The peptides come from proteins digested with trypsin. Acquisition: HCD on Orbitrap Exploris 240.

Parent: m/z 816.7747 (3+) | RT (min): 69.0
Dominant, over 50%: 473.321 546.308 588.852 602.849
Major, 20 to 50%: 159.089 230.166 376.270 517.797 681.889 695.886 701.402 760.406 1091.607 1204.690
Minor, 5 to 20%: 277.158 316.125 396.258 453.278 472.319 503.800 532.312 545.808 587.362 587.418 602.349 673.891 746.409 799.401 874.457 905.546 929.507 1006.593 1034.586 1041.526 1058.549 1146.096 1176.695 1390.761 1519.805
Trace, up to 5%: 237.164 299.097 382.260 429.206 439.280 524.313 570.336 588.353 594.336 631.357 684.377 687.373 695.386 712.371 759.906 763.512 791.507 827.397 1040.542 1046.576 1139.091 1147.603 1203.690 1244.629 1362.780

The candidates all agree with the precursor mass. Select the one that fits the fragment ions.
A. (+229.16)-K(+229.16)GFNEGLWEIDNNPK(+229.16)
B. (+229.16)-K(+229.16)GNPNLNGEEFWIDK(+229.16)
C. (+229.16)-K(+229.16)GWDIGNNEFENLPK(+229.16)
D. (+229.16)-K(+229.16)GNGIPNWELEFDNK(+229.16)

A, sequence (+229.16)-K(+229.16)GFNEGLWEIDNNPK(+229.16). b and y ions matched to peaks: 23 for A, 2 for B, 4 for C and 2 for D.

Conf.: secure
Fragment ions:
- 159.089: imm W
- 230.166: cleaved tag
- 237.164: y2^2+
- 316.125: internal-WE
- 376.270: y1
- 396.258: b3^2+
- 429.206: internal-LWE
- 453.278: b4^2+
- 473.321: y2
- 517.797: b5^2+
- 546.308: b6^2+
- 570.336: y3-NH3
- 587.362: y3
- 587.418: b1
- 594.336: b7-NH3^2+
- 602.849: b7^2+
- 684.377: y4-NH3
- 687.373: b8-NH3^2+
- 695.886: b8^2+
- 701.402: y4
- 760.406: b9^2+
- 763.512: a3
- 791.507: b3
- 799.401: y5-NH3
- 874.457: b11^2+
- 905.546: b4
- 929.507: y6
- 1006.593: a5
- 1034.586: b5
- 1040.542: y7-H2O
- 1041.526: y7-NH3
- 1058.549: y7
- 1091.607: b6
- 1176.695: a7
- 1204.690: b7
- 1244.629: y8
- 1362.780: a8
- 1390.761: b8
- 1519.805: b9